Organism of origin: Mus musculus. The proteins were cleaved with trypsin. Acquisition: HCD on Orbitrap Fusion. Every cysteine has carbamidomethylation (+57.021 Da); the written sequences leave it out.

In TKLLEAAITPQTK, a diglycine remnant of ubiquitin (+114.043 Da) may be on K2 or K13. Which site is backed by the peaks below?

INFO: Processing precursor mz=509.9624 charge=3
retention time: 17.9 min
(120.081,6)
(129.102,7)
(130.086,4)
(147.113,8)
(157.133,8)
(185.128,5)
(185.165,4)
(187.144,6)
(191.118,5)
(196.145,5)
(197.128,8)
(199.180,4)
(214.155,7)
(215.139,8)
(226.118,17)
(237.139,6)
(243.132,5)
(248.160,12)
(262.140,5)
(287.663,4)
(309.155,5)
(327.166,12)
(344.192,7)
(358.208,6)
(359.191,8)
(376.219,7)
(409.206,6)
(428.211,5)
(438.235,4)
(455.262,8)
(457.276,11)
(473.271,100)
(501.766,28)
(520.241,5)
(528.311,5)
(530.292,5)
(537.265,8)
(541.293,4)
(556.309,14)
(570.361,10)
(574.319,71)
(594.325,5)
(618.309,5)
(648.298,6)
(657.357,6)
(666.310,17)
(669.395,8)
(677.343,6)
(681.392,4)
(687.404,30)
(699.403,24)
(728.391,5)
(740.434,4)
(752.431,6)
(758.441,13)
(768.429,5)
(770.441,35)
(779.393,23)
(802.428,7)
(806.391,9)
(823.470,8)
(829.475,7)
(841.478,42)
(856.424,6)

Take y4 at 473.271, y5 at 574.319 and b7 at 841.478: this evidence fits K2 and not K13. The modified site is K2, giving TK(gg)LLEAAITPQTK.

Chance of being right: 99%
Fragment matches: 147.113 -> y1, 248.160 -> y2, 376.219 -> y3, 473.271 -> y4, 237.139 -> y4++, 574.319 -> y5, 287.663 -> y5++, 687.404 -> y6, 758.441 -> y7, 829.475 -> y8, 344.192 -> b2, 457.276 -> b3, 570.361 -> b4, 699.403 -> b5, 770.441 -> b6, 841.478 -> b7, 528.311 -> b9++, 129.102 -> y1-H2O, 130.086 -> y1-NH3, 358.208 -> y3-H2O, 359.191 -> y3-NH3, 455.262 -> y4-H2O, 556.309 -> y5-H2O, 669.395 -> y6-H2O, 740.434 -> y7-H2O, 327.166 -> b2-NH3, 681.392 -> b5-H2O, 752.431 -> b6-H2O, 823.470 -> b7-H2O, 157.133 -> internal-AI-CO, 185.128 -> internal-AI, 187.144 -> internal-IT-CO, 197.128 -> internal-IT-H2O, 215.139 -> internal-IT, 226.118 -> internal-PQ, 243.132 -> internal-LE, 428.211 -> internal-TPQT